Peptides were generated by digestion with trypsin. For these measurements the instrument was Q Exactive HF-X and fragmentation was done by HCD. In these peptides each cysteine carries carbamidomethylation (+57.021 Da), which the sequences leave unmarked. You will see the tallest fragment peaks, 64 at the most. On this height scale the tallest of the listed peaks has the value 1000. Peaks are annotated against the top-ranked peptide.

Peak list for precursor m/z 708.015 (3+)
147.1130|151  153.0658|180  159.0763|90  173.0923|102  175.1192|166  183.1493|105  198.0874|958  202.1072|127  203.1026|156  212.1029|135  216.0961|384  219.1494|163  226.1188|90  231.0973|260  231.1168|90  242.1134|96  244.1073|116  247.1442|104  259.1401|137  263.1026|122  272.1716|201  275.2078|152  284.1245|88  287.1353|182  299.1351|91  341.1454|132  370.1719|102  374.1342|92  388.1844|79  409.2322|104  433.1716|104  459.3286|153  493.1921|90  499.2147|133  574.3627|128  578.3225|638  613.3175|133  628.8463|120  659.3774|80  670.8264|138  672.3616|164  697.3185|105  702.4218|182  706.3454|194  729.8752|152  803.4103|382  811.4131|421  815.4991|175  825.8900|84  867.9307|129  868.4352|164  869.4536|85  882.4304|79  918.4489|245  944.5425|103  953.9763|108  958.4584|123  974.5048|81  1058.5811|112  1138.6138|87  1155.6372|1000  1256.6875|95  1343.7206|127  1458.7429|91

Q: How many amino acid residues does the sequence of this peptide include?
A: Length: 20 residues.

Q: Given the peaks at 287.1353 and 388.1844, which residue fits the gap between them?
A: gap=101.0491; residue=threonine (T); residue mass=101.0477

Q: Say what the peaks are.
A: y1+ = 147.1130; internal SA = 159.0763; internal AT = 173.0923; b3-H2O+ = 198.0874; internal TE-CO = 203.1026; internal PN = 212.1029; b3+ = 216.0961; internal TE = 231.0973; a4+ = 259.1401; internal FD = 263.1026; y2+ = 275.2078; b4+ = 287.1353; internal PNE = 341.1454; b5-H2O+ = 370.1719; b5+ = 388.1844; y4+ = 459.3286; internal TEFD = 493.1921; b6-H2O+ = 499.2147; y10++ = 578.3225; y11++ = 628.8463; y12++ = 672.3616; internal PNELQD = 697.3185; y6+ = 702.4218; y13++ = 729.8752; y14++ = 803.4103; y7+ = 815.4991; y15++ = 867.9307; y15++ isotope = 868.4352; y16++ = 918.4489; y8+ = 944.5425; y17++ = 953.9763; y9+ = 1058.5811; y10-NH3+ = 1138.6138; y10+ = 1155.6372; y11+ = 1256.6875; y12+ = 1343.7206; y13+ = 1458.7429

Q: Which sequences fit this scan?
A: GSAATEFDSTPNELQDALKK [99%]

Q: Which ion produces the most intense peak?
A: The peak at m/z 1155.6372 is y10+: the last 10 residues (PNELQDALKK), charge 1+.

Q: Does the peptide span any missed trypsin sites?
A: No cut occurred after K19, so the count is 1.

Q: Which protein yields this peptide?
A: Uncharacterized protein (Esi_0016_0019, D7FLH0), residues 330 to 349.